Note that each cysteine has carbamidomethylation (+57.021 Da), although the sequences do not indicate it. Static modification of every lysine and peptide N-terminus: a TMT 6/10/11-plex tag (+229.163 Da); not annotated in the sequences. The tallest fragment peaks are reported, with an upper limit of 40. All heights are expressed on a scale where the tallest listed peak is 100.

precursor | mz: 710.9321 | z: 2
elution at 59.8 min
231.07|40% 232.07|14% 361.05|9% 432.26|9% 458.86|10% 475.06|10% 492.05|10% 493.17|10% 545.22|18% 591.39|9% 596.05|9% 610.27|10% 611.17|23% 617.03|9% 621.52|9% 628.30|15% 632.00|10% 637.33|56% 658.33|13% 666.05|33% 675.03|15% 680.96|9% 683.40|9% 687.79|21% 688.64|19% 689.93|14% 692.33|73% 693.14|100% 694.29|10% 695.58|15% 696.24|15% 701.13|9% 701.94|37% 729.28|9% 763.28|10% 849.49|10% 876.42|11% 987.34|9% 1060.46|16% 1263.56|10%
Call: MALLATVLGRF, probability 0.99
Modified residues: only the fixed ones
Calculated monoisotopic mass: 1419.8475 Da
Error: +1.5 ppm
Backbone bonds with an ion: 8 of 10
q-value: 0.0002
From protein: Multifunctional protein CAD (CAD, P27708)
Location: 2215-2225
Protein's organism: Homo sapiens
Neutral mass: 1419.850 Da
Order not shown by the fragments: L8-R10
Interpreted peaks: 492.05 [y4+]; 591.39 [y5+]; 692.33 [y6+]; 763.28 [y7+]; 876.42 [y8+]; 1060.46 [y10+]; 361.05 [b1+]; 432.26 [b2+]; 545.22 [b3+]; 658.33 [b4+]; 729.28 [b5+]; 628.30 [b10++]; 701.94 [prec-H2O++]

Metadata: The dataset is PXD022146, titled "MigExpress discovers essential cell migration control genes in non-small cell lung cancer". The sample material stems from Homo sapiens. The sample: material: cultured cells (cell lysate); medium: RPMI with 10% FBS. Digest: trypsin. How were the spectra acquired? On Orbitrap Fusion Lumos, using CID. Fragments were measured at unit resolution, so match them within 0.5 m/z.